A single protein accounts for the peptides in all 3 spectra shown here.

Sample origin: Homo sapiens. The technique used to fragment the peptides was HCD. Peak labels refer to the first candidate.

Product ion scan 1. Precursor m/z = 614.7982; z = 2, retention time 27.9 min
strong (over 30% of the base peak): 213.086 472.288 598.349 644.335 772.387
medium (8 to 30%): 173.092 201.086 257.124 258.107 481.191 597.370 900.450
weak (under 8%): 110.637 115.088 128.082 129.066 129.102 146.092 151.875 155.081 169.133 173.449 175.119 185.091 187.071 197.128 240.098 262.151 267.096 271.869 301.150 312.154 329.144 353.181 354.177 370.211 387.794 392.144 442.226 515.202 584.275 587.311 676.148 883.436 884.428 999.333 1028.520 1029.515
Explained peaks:
y1 +R 175.119
y2 +S 262.151
y4 +PL 472.288
y5 +D 587.311
y6 +G 644.335
y7 +Q 772.387
y8 +Q 900.450
y10 +GA 1028.520
b2 +AE 201.086
b3 +G 258.107
b4 +A 329.144
y8-NH3 883.436
b3-H2O 240.098
a2 173.092
a4 301.150
internal GA 129.066
internal DP-CO 185.091
internal EG 187.071
internal DP 213.086
internal QQ 257.124
Ranked matches: {"AEGAQQGDPLSR": 0.99}

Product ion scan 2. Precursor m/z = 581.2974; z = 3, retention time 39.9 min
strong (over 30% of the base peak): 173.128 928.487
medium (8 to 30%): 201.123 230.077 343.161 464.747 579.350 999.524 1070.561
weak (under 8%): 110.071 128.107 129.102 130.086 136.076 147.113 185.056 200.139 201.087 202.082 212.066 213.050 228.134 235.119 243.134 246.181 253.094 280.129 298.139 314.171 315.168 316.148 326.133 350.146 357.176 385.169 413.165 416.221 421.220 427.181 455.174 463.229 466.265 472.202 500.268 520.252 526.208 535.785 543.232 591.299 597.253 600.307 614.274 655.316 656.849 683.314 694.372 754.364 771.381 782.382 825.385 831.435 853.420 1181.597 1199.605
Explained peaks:
y1 +K 147.113
y2 +V 246.181
y4 +GY 466.265
y5 +I 579.350
y6 +D 694.372
y7 +H 831.435
y7²⁺ 416.221
y8 +P 928.487
y8²⁺ 464.747
y9 +A 999.524
y9²⁺ 500.268
y10 +A 1070.561
y10²⁺ 535.785
y11 +E 1199.605
y11²⁺ 600.307
y12²⁺ +L 656.849
y14²⁺ +DN 771.381
b2 +SI 201.123
b3 +D 316.148
y1-H2O 129.102
y1-NH3 130.086
y11-H2O 1181.597
y11-H2O²⁺ 591.299
b3-H2O 298.139
b4-NH3 413.165
a2 173.128
internal NL-CO 200.139
internal EA 201.087
internal DN-CO 202.082
internal NL 228.134
internal DN 230.077
internal PH 235.119
internal LE 243.134
internal HD 253.094
internal LEA 314.171
internal IDN 343.161
internal PHD 350.146
internal NLE 357.176
internal PHDI 463.229
internal DNLE 472.202
internal PHDIG 520.252
internal PHDIGY 683.314
imm. H 110.071
imm. Y 136.076
Ranked matches: {"SIDNLEAAPHDIGYVK": 0.99}

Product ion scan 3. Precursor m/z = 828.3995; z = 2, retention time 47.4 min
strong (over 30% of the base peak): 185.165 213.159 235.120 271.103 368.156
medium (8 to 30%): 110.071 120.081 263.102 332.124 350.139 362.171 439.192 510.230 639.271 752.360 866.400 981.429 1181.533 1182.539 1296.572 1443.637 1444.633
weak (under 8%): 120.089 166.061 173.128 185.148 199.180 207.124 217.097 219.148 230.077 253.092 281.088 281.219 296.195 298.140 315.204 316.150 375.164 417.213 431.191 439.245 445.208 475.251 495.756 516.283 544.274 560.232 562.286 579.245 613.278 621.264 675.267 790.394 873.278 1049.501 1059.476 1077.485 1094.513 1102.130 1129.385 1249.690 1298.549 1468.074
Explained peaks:
y2 +HD 271.103
y3 +P 368.156
y4 +A 439.192
y5 +A 510.230
y6 +E 639.271
y7 +L 752.360
y8 +N 866.400
y9 +D 981.429
y10 +I 1094.513
y11 +S 1181.533
y12 +D 1296.572
y13 +F 1443.637
b2 +IV 213.159
b4 +FD 475.251
b5 +S 562.286
b7 +ID 790.394
y2-H2O 253.092
y6-H2O 621.264
y10-NH3 1077.485
b5-H2O 544.274
a2 185.165
internal PH-CO 207.124
internal DN 230.077
internal PH 235.120
internal FD 263.102
internal DSI-H2O 298.140
internal DSI 316.150
internal VFD 362.171
imm. H 110.071
imm. F 120.081
y11 M+1 1182.539
y13 M+1 1444.633
Ranked matches: {"IVFDSIDNLEAAPHD": 0.99}

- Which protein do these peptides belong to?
  N-acetyl-D-glucosamine kinase (NAGK, Q9UJ70).

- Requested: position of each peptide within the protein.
  IVFDSIDNLEAAPHD (166-180), SIDNLEAAPHDIGYVK (170-185), AEGAQQGDPLSR (221-232).

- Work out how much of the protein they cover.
  The sequence coverage is 32 of 344 residues, equal to 9%.